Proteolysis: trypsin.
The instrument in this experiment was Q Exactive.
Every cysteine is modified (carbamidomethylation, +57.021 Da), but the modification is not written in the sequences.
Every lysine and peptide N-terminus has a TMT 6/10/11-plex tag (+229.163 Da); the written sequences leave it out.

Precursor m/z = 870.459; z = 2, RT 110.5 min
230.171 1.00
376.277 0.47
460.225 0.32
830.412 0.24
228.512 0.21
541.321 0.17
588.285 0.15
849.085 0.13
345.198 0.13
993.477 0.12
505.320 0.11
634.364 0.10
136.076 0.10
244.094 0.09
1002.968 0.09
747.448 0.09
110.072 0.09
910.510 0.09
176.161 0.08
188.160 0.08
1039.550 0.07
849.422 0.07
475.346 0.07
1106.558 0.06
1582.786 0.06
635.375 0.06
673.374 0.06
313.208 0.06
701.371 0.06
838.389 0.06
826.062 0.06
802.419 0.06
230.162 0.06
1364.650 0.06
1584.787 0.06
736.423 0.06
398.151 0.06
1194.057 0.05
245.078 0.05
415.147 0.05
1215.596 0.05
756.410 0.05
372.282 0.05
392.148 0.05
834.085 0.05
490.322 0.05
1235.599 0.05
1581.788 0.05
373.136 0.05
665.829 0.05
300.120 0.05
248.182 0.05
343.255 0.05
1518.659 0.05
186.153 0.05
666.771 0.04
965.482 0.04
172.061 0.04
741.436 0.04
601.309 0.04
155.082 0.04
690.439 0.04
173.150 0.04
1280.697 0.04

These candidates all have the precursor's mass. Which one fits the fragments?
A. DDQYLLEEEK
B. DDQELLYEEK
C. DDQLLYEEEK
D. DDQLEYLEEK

D

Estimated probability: 99%
Identified fragments: 136.076 (imm Y) | 230.171 (intact tag) | 345.198 (b1) | 376.277 (y1) | 460.225 (b2) | 505.320 (y2) | 588.285 (b3) | 634.364 (y3) | 673.374 (a4) | 701.371 (b4) | 747.448 (y4) | 802.419 (a5) | 830.412 (b5) | 910.510 (y5) | 965.482 (a6) | 993.477 (b6) | 1039.550 (y6) | 1106.558 (b7) | 1235.599 (b8) | 1280.697 (y8) | 1364.650 (b9)